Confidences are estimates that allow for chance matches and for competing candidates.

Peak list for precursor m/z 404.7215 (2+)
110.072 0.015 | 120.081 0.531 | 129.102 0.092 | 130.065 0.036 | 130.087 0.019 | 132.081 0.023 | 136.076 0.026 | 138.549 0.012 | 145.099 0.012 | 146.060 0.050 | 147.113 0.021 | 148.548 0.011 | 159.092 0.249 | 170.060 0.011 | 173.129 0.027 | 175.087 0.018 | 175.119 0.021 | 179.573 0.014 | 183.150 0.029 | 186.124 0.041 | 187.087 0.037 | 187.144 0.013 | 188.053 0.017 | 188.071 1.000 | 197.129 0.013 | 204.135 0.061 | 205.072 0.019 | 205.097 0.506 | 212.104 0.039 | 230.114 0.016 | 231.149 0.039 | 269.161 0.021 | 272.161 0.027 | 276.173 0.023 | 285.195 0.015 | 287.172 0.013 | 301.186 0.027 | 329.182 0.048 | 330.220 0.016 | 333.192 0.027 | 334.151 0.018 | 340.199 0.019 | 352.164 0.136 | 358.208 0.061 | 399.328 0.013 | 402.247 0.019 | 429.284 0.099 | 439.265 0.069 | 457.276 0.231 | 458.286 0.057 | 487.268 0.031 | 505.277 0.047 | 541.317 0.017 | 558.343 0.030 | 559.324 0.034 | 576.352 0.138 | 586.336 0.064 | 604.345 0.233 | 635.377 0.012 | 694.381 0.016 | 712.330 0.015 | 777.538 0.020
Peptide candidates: {"KGTAVFW": "98%"}
Modified residues: none
Molecular formula: C40H57N9O9
Calculated monoisotopic mass: 807.4279 Da
Matched intensity: 56%
Bond coverage: 5 of 6
Measured neutral mass: 807.428 Da
Cleavage: one end was not made by the enzyme
Fragment annotation: 205.097 y1 | 352.164 y2 | 186.124 b2 | 287.172 b3 | 358.208 b4 | 457.276 b5 | 604.345 b6 | 187.087 y1-H2O | 269.161 b3-H2O | 340.199 b4-H2O | 439.265 b5-H2O | 586.336 b6-H2O | 429.284 a5 | 576.352 a6 | 212.104 int GTA-H2O | 230.114 int GTA | 272.161 int TAV | 329.182 int GTAV | 120.081 immonium F | 159.092 immonium W

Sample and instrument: organism=Mus musculus. Conditions of this sample: material: primary myoblasts; genotype: floxed control (Tnf flox); time: 2 days differentiation; extract: cytoplasmic protein fraction. The protease here was trypsin. Which instrument and fragmentation? Orbitrap Exploris 480 and HCD.